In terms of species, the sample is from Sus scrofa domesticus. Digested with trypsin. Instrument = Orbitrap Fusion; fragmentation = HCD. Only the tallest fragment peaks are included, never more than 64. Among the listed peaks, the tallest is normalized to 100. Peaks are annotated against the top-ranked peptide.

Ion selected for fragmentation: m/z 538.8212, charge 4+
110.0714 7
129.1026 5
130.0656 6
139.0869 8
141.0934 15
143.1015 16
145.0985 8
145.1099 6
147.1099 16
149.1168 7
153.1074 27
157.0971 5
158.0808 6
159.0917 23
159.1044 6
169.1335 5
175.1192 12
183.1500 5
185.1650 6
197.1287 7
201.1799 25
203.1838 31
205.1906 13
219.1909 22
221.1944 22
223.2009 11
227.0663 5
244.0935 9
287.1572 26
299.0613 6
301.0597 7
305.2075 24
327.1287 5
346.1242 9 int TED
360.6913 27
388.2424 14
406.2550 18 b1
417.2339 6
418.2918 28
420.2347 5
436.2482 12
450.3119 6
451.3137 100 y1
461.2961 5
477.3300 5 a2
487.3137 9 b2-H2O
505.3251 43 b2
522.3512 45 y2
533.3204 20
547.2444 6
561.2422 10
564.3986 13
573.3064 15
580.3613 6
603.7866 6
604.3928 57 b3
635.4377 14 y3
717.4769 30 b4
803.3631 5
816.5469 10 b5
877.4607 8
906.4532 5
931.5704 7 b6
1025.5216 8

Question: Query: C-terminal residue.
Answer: K (lysine).

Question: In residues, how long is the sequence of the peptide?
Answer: 14 amino acid residues.

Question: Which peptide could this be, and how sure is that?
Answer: (itraq8)-TVVLVDQTEDILAK(itraq8)
Probability correct: 0.99

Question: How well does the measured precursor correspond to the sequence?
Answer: The theoretical value, m/z 538.8226, yields a relative error of -2.6 ppm.

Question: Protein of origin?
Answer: Hydroxyacyl-coenzyme A dehydrogenase, mitochondrial (HADH, P00348), residues 52 to 65.

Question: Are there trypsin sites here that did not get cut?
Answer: No missed cleavages.

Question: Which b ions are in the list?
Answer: b1, b2, b3, b4, b5 and b6.